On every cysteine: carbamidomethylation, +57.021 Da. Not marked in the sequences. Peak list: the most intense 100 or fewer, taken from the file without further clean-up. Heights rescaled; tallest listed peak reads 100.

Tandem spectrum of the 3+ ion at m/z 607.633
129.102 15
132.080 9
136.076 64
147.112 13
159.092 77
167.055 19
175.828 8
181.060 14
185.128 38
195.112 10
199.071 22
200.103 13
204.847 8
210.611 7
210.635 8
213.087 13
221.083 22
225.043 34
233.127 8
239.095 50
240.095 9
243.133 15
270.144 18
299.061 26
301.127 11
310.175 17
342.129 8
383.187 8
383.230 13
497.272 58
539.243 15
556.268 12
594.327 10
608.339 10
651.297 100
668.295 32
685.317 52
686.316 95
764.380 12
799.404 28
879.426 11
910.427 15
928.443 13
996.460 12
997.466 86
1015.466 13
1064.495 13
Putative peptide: (+42.01)-LGGLNPYWNIPDEYK [0.90]
Chemical formula: C86H121N19O25
Calculated monoisotopic mass: 1819.8781 Da
Explained intensity: 40%
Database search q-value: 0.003
Protein: Protein involved in gliding motility SprC (SAMN05444388_108160, A0A1M5RIS8)
Protein positions: 410-424
Neutral mass: 1819.877 Da
Marked peaks:
129.102: y1-H2O
136.076: imm(Y)
147.112: y1
159.092: imm(W)
185.128: a2
195.112: b2-H2O
270.144: b3
310.175: y2
342.129: int(PDE)
383.230: b4
497.272: b5
594.327: b6
651.297: y5
764.380: y6
1064.495: y8

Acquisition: The sample analysed here came from Flavobacterium johnsoniae. Digested with trypsin. For these measurements the instrument was Q Exactive Plus. Fragment peaks have been charge-reduced to 1+ wherever their charge could be determined.